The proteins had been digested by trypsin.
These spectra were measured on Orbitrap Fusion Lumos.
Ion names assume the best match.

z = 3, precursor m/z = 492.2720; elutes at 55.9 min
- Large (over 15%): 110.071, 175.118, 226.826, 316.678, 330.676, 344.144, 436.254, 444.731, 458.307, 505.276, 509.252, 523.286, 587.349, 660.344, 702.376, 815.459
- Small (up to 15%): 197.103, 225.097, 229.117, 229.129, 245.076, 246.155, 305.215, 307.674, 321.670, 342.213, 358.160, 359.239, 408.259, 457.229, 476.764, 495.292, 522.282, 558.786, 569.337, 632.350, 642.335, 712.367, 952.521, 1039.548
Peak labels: 175.118: y1, 246.155: y2, 359.239: y3, 458.307: y4, 587.349: y5, 702.376: y6, 815.459: y7, 952.521: y8, 476.764: y8 2+, 1039.548: y9, 436.254: b1, 523.286: b2, 660.344: b3, 330.676: b3 2+, 444.731: b5 2+, 509.252: b6 2+, 558.786: b7 2+, 229.129: y2-NH3, 342.213: y3-NH3, 569.337: y5-H2O, 505.276: b2-H2O, 642.335: b3-H2O, 321.670: b3-H2O 2+, 408.259: a1, 495.292: a2, 632.350: a3, 197.103: internal-SH-CO, 225.097: internal-SH, 229.117: internal-LD, 245.076: internal-DE, 344.144: internal-DEV, 358.160: internal-LDE, 457.229: internal-LDEV, 110.071: imm H, 305.215: whole tag
Sequence: [+304.2071]-MSHLDEVIAR, 99%
Chemical formula: C57[13C]7H108N16[15N]2O19S | Calculated monoisotopic mass: 1473.7934 Da | Mass error: +0.5 ppm | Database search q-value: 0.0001 | Neutral mass: 1473.794 Da